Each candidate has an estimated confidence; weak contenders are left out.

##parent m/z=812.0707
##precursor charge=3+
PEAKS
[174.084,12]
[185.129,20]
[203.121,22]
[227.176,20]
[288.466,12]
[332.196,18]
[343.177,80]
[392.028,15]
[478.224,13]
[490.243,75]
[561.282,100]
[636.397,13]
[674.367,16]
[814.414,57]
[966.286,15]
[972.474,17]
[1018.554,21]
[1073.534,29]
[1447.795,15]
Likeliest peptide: [+43.0058]-LWFAILESQTETGTPYMLYK
Chance of being right: 40%
Measured neutral mass: 2433.190 Da
Fragment ions:
b4: 561.28
b2: 343.18
b3: 490.24
y6: 814.41
y9: 1073.53
int(AI): 185.13
int(IL): 227.18
int(FAI): 332.20
y8: 972.47
b5: 674.37

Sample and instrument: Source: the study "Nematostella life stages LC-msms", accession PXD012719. The sample was taken from Nematostella vectensis. Peptides were generated by digestion with trypsin. The instrument in this experiment was Q Exactive. These are deconvoluted peaks, so an ion of higher charge, the precursor included, can appear at its 1+ m/z.